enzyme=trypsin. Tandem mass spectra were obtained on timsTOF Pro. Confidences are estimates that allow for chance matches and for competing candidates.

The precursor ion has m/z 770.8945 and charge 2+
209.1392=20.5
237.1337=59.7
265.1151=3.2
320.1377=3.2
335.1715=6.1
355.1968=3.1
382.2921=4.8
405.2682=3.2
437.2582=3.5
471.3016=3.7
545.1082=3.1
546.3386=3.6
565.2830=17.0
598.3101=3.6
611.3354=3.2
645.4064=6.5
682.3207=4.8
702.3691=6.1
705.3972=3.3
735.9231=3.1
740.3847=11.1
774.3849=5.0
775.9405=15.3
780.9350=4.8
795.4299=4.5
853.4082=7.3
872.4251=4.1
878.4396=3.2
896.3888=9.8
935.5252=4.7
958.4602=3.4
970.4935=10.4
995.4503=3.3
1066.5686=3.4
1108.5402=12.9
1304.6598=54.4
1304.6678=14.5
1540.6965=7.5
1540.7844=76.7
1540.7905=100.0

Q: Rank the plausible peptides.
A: HVPVLVSEDMVGMK [very strong]

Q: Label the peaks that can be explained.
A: y3 at 335.1715, y5 at 565.2830, y8 at 896.3888, y9 at 995.4503, y10 at 1108.5402, y12 at 1304.6598, y13++ at 702.3691, b2 at 237.1337, b5 at 546.3386, b6 at 645.4064, a2 at 209.1392, parent at 1540.7844

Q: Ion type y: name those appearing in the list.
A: y3, y5, y8, y9, y10, y12 and y13.

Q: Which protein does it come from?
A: Small ribosomal subunit protein uS19 (rpsS, B8H4D8), residues 57 to 70.

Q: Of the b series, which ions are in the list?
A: b2, b5 and b6.

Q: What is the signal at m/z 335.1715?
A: The peak at m/z 335.1715 is the ion y3, which here means the last 3 residues (GMK), charge 1+.